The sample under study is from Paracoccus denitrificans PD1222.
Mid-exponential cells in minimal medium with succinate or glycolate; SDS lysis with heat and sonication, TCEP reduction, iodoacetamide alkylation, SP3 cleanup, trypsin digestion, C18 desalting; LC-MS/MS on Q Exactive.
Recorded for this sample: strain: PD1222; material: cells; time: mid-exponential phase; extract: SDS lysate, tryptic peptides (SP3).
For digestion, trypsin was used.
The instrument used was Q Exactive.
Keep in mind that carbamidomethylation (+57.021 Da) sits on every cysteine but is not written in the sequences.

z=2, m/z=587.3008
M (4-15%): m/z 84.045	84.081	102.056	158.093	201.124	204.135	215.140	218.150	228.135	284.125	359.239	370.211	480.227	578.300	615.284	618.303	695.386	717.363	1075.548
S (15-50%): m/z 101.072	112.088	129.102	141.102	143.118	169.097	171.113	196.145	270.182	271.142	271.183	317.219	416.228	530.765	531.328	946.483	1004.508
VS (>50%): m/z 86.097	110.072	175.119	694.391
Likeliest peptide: LNDHYATALR
Probability correct: 0.90
Modified residues: none; Molecular formula: C51H80N16O16; Matched intensity: 53%
What each peak is: immonium L/I = 86.097; immonium H = 110.072; immonium R-NH3 = 112.088; y1-NH3 = 158.093; y1 = 175.119; b2 = 228.135; y3 = 359.239; y7 2+ = 416.228; b4 = 480.227; y9 2+ = 530.765; y5 = 531.328; parent-H2O 2+ = 578.300; y6 = 694.391; y8 = 946.483